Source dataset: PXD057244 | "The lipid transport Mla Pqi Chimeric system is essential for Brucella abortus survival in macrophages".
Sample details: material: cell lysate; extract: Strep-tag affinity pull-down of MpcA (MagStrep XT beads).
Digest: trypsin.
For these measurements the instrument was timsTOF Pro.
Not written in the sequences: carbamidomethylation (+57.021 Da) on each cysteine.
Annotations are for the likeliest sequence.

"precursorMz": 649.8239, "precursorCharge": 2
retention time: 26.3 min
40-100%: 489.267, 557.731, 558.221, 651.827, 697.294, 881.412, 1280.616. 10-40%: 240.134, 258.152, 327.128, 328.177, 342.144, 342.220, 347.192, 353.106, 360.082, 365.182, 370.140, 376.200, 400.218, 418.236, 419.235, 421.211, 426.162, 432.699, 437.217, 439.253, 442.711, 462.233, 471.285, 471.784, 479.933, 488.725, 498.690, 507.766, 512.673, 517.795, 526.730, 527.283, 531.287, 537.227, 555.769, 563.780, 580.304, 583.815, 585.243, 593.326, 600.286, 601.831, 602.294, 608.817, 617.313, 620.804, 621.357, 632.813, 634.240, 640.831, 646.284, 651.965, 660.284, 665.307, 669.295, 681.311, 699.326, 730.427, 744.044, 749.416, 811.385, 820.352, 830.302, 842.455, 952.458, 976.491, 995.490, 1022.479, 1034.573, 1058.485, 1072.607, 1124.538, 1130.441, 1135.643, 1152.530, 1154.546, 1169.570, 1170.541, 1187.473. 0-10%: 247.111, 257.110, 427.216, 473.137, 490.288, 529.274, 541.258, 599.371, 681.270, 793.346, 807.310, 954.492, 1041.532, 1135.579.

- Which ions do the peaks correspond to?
  347.192 = y3 +AEK, 489.267 = y5 +AA, 749.416 = y7 +FI, 697.294 = b5, 881.412 = b7 +IA, 952.458 = b8 +A, 1152.530 = b10 +AE, 400.218 = y4-H2O, 370.140 = b3-NH3, 793.346 = b6-NH3, 432.699 = b7-NH3++, 669.295 = a5, 1124.538 = a10, 426.162 = int(DYF)

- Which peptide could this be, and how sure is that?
  * DRDYFIAAAEK	0.99

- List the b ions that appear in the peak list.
  b5, b7, b8 and b10.

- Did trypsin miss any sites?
  Cleavage was missed after R2, for a total of 1.